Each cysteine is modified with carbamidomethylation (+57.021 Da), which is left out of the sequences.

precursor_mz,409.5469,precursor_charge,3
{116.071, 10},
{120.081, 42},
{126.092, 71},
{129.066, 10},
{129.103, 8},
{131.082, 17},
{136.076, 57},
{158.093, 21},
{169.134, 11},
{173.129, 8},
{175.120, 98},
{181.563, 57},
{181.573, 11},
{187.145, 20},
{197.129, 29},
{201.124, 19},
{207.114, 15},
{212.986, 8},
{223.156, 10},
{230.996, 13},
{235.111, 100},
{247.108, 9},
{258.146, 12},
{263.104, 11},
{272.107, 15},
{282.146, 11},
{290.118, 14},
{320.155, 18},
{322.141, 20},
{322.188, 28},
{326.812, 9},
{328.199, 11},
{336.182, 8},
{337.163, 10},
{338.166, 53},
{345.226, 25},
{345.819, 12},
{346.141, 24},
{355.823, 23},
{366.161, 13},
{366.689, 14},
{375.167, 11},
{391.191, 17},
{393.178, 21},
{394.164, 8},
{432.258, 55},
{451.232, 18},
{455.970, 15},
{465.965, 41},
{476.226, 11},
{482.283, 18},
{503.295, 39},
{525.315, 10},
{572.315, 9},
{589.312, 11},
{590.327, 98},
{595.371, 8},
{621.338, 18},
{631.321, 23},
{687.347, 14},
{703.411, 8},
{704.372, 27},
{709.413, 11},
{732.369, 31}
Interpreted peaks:
175.12,y1 +R
345.23,y2 +K(ac)
432.26,y3 +S
503.30,y4 +A
590.33,y5 +S
703.41,y6 +I
290.12,b3 +MSA
158.09,y1-NH3
328.20,y2-NH3
572.32,y5-H2O
272.11,b3-H2O
322.14,internal-SAY
393.18,internal-SAYA
126.09,immonium K(ac)-NH3
136.08,immonium Y
Top hit: MSAYAISASK(ac)R
Reliability: almost certain
Mods: acetylation on K10 | Chemical formula: C52H87N15O17S | Calculated monoisotopic mass: 1225.6125 Da | Share of listed intensity explained: 37% | Protein: Phosphoribosylaminoimidazole carboxylase (ADE2, P21264) | Position in protein: 446-456 | Taxon: Saccharomyces cerevisiae | Observed mass: 1225.619 Da

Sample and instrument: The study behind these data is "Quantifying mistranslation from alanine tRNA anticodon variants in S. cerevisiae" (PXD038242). The specimen is from Saccharomyces cerevisiae. The sample: material: cells; medium: medium lacking leucine and uracil. The protease here was trypsin. MS2 spectra: HCD, acquired on Orbitrap Eclipse.